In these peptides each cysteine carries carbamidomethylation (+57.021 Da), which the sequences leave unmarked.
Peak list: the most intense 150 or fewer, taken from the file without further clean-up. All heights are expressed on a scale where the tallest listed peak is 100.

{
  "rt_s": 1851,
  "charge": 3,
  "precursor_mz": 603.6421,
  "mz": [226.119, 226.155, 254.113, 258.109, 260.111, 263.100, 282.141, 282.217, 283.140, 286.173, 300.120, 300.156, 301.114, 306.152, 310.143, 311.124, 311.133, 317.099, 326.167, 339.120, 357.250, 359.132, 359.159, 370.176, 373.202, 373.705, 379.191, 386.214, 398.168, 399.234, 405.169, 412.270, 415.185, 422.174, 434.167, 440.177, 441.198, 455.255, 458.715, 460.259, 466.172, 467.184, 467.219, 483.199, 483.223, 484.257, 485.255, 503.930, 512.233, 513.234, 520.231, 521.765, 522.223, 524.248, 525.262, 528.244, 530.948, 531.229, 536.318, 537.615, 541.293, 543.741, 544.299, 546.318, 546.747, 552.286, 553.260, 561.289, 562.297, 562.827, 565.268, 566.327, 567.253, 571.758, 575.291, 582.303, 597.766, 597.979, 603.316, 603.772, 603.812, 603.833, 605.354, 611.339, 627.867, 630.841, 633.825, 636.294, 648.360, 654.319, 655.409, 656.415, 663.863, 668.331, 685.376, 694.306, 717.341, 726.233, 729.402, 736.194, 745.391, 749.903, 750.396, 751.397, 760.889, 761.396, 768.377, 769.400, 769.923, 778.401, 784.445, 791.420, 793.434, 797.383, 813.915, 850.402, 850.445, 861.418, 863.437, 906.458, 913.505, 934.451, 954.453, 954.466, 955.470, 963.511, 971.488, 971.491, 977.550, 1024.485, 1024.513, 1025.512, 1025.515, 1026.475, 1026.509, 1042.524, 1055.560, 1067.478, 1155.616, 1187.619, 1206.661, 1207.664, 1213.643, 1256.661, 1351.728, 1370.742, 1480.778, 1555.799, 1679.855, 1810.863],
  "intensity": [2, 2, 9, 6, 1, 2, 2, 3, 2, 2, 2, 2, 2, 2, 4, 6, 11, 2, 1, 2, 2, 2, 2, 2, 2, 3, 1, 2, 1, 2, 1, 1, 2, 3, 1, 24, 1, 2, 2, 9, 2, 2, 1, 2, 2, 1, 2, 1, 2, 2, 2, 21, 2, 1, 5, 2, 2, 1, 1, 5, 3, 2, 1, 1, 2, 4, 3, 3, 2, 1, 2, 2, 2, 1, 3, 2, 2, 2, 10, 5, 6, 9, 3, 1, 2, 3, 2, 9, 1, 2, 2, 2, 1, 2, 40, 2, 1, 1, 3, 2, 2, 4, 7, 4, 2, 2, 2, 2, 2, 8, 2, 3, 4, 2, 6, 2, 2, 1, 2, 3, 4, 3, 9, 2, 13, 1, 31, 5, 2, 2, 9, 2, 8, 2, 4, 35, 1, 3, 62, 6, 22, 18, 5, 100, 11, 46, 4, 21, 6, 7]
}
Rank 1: [Glu->pyro-Glu]-EAAGELTIAPEAVDRER
Reliability: more likely than not
Other possibilities: nothing close
Observed mass: 1807.904 Da
Ions assigned: a(3) = 226.12 | b(3) = 254.11 | internal AGE = 258.11 | a(4) = 283.14 | internal TIA = 286.17 | internal GEL = 300.16 | b(4) = 311.13 | y(6)^2 = 373.20 | b(5)-H2O = 422.17 | b(5) = 440.18 | y(3) = 460.26 | internal PEAVD = 512.23 | y(9)^2 = 521.77 | a(6) = 525.26 | b(6) = 553.26 | y(4) = 575.29 | parent-NH3^3 = 597.98 | b(7)-H2O = 636.29 | b(7) = 654.32 | internal PEAVDR = 668.33 | y(12)^2 = 685.38 | y(6) = 745.39 | y(13)^2 = 749.90 | y(14)-H2O^2 = 769.40 | y(14)^2 = 778.40 | y(15)^2 = 813.92 | y(8)-NH3 = 954.47 | y(8) = 971.49 | y(9)-H2O = 1024.51 | y(9)-H2O 13C = 1025.51 | y(9)-H2O 13C = 1025.52 | y(9) = 1042.52 | y(10) = 1155.62 | y(11) = 1256.66 | y(12)-H2O = 1351.73 | y(13)-H2O = 1480.78 | y(14) = 1555.80 | y(16)-H2O = 1679.86

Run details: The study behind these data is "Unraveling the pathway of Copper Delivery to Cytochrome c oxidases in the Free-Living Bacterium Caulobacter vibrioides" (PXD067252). Species of origin: Caulobacter vibrioides NA1000. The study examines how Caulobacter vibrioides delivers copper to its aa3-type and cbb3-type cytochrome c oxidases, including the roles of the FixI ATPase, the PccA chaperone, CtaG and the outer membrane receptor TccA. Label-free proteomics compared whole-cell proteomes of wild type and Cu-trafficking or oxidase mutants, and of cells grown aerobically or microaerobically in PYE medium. Sample conditions: strain: NA1000; material: whole cells. Cleavage enzyme: trypsin. Instrument | timsTOF Pro.